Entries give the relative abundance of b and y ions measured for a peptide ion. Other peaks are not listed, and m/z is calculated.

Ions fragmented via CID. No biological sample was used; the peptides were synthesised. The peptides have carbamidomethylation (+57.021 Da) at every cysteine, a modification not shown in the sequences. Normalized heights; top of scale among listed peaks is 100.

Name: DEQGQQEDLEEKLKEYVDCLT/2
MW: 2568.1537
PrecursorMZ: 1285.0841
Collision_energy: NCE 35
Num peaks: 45
373.135 2 b3
393.180 2 y3
430.157 3 b4
508.207 6 y4
558.215 15 b5
607.276 3 y5
634.831 8 y10²⁺
686.274 15 b6
715.307 2 b12²⁺
770.339 11 y6
771.850 5 b13²⁺
815.317 16 b7
820.416 3 y13²⁺
835.897 3 b14²⁺
877.930 10 y14²⁺
899.382 10 y7
900.418 21 b15²⁺
930.344 23 b8
942.451 5 y15²⁺
981.950 23 b16²⁺
1006.480 3 y16²⁺
1027.476 58 y8
1031.484 32 b17²⁺
1043.428 24 b9
1070.509 5 y17²⁺
1088.998 84 b18²⁺
1099.020 15 y18²⁺
1140.561 27 y9
1163.049 8 y19²⁺
1169.013 15 b19²⁺
1172.470 26 b10
1225.555 100 b20²⁺
1227.571 69 y20²⁺
1268.656 29 y10
1301.513 18 b11
1397.698 32 y11
1429.608 10 b12
1526.741 18 y12
1542.692 42 b13
1639.825 50 y13
1670.787 39 b14
1754.852 21 y14
1799.829 18 b15
1883.894 11 y15
1962.893 19 b16

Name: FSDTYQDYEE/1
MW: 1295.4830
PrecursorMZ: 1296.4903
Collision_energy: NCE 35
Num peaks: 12
440.166 2 y3
451.182 3 b4
555.193 2 y4
614.246 8 b5
683.252 26 y5
742.304 21 b6
846.315 12 y6
857.331 36 b7
947.363 11 y7
1020.395 78 b8
1062.390 4 y8
1149.437 100 b9

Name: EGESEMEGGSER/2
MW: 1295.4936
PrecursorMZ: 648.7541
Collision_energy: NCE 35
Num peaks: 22
304.162 7 y2
316.114 5 b3
383.163 1 y7²⁺
391.194 14 y3
403.146 2 b4
448.215 18 y4
491.201 5 y9²⁺
505.237 100 y5
532.189 8 b5
555.722 5 y10²⁺
584.233 3 y11²⁺
634.279 67 y6
663.229 4 b6
765.320 84 y7
792.272 11 b7
849.293 3 b8
894.362 18 y8
906.315 3 b9
981.394 24 y9
993.347 2 b10
1110.437 2 y10
1122.389 3 b11

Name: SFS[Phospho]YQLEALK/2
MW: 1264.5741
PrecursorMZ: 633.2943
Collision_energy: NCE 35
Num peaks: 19
235.108 39 b2
260.197 11 y2
287.184 1 y5²⁺
331.234 32 y3
402.106 11 b3
432.745 1 y7²⁺
460.277 41 y4
516.244 5 y8²⁺
565.169 3 b4
573.361 51 y5
589.778 9 y9²⁺
693.228 13 b5
701.419 49 y6
806.312 7 b6
864.483 34 y7
935.355 8 b7
1006.392 4 b8
1031.481 100 y8
1119.476 10 b9

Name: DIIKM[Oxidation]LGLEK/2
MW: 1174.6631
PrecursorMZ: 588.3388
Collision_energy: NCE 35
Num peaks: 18
229.118 23 b2
276.155 6 y2
342.202 10 b3
389.239 10 y3
417.741 23 y7²⁺
446.261 23 y4
474.283 100 y8²⁺
515.286 10 b9²⁺
530.825 55 y9²⁺
559.345 32 y5
617.333 3 b5
706.380 61 y6
730.417 10 b6
787.438 6 b7
834.475 81 y7
900.522 10 b8
947.559 39 y8
1029.565 16 b9

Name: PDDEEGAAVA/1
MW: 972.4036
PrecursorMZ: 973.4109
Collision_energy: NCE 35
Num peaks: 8
328.114 4 b3
457.157 10 b4
517.262 1 y6
586.199 12 b5
643.221 3 b6
714.258 12 b7
785.295 43 b8
884.363 100 b9